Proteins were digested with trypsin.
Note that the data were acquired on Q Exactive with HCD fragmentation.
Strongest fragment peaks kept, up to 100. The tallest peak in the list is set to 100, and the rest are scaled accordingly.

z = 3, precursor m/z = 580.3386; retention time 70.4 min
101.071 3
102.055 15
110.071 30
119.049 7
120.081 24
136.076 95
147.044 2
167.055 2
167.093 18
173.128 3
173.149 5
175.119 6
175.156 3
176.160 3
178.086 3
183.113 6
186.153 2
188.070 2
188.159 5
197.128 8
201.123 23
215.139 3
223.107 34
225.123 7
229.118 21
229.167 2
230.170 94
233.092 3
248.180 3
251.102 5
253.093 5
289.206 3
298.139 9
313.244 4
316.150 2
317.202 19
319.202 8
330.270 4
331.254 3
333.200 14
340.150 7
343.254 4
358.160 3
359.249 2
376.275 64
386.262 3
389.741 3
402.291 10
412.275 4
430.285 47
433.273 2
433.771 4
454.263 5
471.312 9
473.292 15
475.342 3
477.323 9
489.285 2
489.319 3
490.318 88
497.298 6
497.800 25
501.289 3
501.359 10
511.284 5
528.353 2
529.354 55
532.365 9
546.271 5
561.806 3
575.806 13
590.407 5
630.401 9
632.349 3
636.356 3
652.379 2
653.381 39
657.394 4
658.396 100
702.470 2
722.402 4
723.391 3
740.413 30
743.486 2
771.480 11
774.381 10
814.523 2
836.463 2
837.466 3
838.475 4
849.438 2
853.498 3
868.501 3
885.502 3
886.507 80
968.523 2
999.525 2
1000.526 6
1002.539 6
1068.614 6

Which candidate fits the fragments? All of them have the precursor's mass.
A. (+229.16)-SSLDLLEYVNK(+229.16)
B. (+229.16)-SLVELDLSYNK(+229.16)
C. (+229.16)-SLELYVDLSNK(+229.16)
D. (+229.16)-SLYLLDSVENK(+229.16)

Best fit: B
b and y ion matches: 5 for A, 12 for B, 4 for C and 4 for D.

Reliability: 0.99
Marked peaks:
* 658.396 = b4
* 136.076 = imm Y
* 230.170 = intact tag
* 490.318 = y2
* 886.507 = b6
* 376.275 = y1
* 529.354 = b3
* 430.285 = b2
* 653.381 = y3
* 223.107 = int SY-CO
* 740.413 = y4
* 201.123 = int LS
* 229.118 = int VE
* 317.202 = b1
* 473.292 = y2-NH3
* 102.055 = imm E
* 771.480 = b5
* 402.291 = a2
* 501.359 = a3
* 630.401 = a4
* 298.139 = int DLS-H2O
* 340.150 = int ELD-H2O
* 183.113 = int LS-H2O
* 1068.614 = b8-H2O
* 251.102 = int SY
* 412.275 = b2-H2O
* 722.402 = y4-H2O
* 853.498 = y5
* 173.128 = int LS-CO
* 289.206 = a1
* 868.501 = b6-H2O
* 723.391 = y4-NH3
* 358.160 = int ELD
* 233.092 = int SY-H2O
* 636.356 = y3-NH3
* 316.150 = int DLS
* 836.463 = y5-NH3
* 968.523 = y6
* 743.486 = a5
* 359.249 = y1-NH3